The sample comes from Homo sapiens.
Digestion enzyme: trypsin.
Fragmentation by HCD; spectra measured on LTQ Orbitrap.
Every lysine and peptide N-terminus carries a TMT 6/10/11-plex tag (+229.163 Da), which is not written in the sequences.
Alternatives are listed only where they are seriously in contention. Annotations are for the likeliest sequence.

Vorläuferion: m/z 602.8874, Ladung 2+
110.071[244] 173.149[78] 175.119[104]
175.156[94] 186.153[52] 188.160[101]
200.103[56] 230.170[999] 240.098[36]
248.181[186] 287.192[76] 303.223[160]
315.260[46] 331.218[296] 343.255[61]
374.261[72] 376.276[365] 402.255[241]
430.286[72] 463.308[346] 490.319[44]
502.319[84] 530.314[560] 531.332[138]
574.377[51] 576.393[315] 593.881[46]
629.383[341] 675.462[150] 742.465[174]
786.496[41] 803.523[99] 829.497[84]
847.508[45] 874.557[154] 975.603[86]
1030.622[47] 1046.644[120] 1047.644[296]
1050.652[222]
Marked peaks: 376.276: y1 | 463.308: y2 | 576.393: y3 | 675.462: y4 | 803.523: y5 | 874.557: y6 | 331.218: b1 | 402.255: b2 | 530.314: b3 | 629.383: b4 | 742.465: b5 | 829.497: b6 | 786.496: y5-NH3 | 303.223: a1 | 374.261: a2 | 502.319: a3 | 593.881: precursor-H2O++ | 200.103: internal AQ | 230.170: intact tag
Proposed sequence: TAQVLSK
Confidence: firm, 99%
Runners-up: n/a
Mods: only the fixed ones
Share of listed intensity explained: 68%
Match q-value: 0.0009
Precursor neutral mass: 1203.760 Da